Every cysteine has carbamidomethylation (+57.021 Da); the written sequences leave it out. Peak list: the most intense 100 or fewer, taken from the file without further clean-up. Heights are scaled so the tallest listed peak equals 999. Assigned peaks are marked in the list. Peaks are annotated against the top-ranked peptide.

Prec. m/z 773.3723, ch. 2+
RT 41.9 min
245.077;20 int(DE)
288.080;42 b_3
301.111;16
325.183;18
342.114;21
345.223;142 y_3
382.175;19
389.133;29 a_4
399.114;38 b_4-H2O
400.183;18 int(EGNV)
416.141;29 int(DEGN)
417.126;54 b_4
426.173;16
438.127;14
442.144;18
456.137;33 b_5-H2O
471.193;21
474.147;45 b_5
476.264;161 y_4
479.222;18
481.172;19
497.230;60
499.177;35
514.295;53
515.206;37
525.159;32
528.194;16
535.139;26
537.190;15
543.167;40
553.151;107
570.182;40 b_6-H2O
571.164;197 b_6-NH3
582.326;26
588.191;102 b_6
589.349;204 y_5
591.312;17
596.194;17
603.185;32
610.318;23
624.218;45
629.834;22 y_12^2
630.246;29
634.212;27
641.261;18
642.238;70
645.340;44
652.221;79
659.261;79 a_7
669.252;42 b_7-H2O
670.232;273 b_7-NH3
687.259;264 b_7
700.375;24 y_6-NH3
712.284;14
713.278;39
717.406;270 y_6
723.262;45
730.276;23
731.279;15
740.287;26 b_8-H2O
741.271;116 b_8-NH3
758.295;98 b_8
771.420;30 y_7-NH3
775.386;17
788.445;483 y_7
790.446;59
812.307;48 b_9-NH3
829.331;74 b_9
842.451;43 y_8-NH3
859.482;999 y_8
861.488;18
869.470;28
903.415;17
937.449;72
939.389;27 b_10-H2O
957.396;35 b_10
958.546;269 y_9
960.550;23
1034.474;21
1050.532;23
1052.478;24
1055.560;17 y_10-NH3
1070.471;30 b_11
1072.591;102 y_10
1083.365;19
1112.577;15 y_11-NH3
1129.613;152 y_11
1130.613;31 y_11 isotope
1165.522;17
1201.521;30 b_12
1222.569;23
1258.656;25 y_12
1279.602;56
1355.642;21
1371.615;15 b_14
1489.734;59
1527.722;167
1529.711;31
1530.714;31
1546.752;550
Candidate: GDDEGNVAAQLMGIR (confidence 0.99)
Modified residues: none; Chemical formula: C62H104N20O24S; Protein's organism: Flavobacterium johnsoniae; Order not fixed by the main ion series: G1-D3, G13-I14
Further peaks fit a co-eluting peptide: GPIGGDLYEMPLER [z=2] - y_4 (514.295), b_7 (610.318), y_5 (645.340), y_7 (937.449), y_8 (1050.532), y_10 (1222.569), y_11 (1279.602), y_13 (1489.734)

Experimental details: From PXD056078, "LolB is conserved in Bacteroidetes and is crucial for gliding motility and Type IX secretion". The sample was obtained from Flavobacterium johnsoniae. Protease: trypsin. MS instrument: timsTOF Pro.